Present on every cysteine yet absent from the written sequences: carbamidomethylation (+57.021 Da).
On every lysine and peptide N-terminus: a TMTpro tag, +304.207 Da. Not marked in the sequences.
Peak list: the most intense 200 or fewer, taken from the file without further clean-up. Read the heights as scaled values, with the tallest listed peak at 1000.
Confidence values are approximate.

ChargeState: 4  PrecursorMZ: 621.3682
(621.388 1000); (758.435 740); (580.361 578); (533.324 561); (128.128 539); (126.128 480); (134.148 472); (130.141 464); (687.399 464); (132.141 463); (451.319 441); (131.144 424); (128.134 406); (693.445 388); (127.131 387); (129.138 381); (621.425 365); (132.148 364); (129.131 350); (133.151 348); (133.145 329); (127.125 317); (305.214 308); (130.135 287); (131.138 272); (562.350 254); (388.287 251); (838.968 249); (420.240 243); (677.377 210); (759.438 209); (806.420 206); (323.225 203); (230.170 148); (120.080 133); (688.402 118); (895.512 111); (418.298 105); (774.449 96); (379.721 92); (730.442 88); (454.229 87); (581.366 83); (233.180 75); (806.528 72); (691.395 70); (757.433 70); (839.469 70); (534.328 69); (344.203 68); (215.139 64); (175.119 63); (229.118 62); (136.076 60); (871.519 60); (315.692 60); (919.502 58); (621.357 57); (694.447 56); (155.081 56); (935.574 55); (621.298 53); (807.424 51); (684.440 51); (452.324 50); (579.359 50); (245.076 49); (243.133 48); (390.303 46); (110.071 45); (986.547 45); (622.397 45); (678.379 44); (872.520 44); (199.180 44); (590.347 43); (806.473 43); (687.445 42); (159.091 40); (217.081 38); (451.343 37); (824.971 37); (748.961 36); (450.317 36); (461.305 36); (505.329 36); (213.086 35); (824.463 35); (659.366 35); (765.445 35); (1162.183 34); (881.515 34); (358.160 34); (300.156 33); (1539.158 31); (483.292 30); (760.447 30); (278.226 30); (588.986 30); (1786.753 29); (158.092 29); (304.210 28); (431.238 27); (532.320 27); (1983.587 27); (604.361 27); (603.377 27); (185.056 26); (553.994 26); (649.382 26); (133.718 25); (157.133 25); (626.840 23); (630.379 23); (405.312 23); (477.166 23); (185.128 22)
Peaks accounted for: y1 451.319, y2 580.361, y3 693.445, y4 806.528, y5 935.574, y6²⁺ 684.440, y7²⁺ 748.961, y8²⁺ 806.473, b1 420.240, b2 533.324, b3 630.379, b4 687.399, b5 758.435, b6 871.519, b7 986.547, b9²⁺ 774.449, b10²⁺ 838.968, b11²⁺ 895.512, y2-H2O 562.350, b9-H2O²⁺ 765.445, a2 505.329, a5 730.442, int. PG 155.081, int. AL-CO 157.133, int. AL 185.128, int. EL-CO 215.139, int. DE-CO 217.081, int. LD 229.118, int. EL 243.133, int. DE 245.076, int. ALD 300.156, int. LDE 358.160, int. PGALD 454.229, int. DEK-H2O 659.366, int. DEK 677.377, int. EKE 691.395, int. DEKE 806.420, intact tag 305.214, reporter ion 126.128, reporter ion 127.125, reporter ion 127.131, reporter ion 128.128, reporter ion 128.134, reporter ion 129.131, reporter ion 129.138, reporter ion 130.135, reporter ion 130.141, reporter ion 131.138, reporter ion 131.144, reporter ion 132.141, reporter ion 132.148, reporter ion 133.145, reporter ion 133.151, reporter ion 134.148, y1 M+1 452.324, b2 M+1 534.328, y2 M+1 581.366, int. DEK M+1 678.379, b4 M+1 688.402, y3 M+1 694.447, b5 M+1 759.438, b5 M+2 760.447, int. DEKE M+1 807.424, b10²⁺ M+1 839.469, b6 M+1 872.520
Candidate: DLPGALDEKELIEK
How sure: confident
Alternatives: none found
PTMs: only the fixed ones
Molecular formula: C93[13C]21H191N19[15N]6O34
Backbone bonds with an ion: 13 of 13
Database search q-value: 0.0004
From protein: ADP-ribosylation factor-like protein 8A (ARL8A, Q96BM9)
Taxon: Homo sapiens
Precursor neutral mass: 2481.444 Da
Residues the ladder does not order: none

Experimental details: Source species: Homo sapiens. The peptides result from digestion with trypsin. Instrument used: Orbitrap Exploris 480. Fragmentation used: HCD.